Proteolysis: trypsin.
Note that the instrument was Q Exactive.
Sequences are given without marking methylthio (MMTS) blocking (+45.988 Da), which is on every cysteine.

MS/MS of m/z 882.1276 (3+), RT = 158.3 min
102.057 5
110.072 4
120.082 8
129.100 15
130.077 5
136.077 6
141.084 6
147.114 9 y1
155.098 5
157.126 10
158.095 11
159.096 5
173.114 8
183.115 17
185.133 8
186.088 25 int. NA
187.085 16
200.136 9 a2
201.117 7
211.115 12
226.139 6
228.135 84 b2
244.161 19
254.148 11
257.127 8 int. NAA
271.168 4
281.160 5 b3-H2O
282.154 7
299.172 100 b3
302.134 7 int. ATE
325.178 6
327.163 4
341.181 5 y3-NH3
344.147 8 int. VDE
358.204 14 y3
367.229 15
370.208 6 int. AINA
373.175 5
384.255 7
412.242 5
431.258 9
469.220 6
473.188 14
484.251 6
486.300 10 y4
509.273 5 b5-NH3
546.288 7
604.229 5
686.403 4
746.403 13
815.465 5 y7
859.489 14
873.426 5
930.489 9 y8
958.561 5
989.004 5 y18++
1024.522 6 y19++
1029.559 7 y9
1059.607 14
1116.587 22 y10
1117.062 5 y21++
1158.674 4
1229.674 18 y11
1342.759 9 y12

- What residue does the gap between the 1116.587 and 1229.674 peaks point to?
  The gap equals 113.087 and corresponds to leucine or isoleucine (L/I), which has a residue mass of 113.084.

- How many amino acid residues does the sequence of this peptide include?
  The peptide is 25 residues long.

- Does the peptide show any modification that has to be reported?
  The answer is no.

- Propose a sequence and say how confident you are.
  INAINAATEAACLILSVDETVKNPK
Confidence in the match: 0.99
Other contenders: -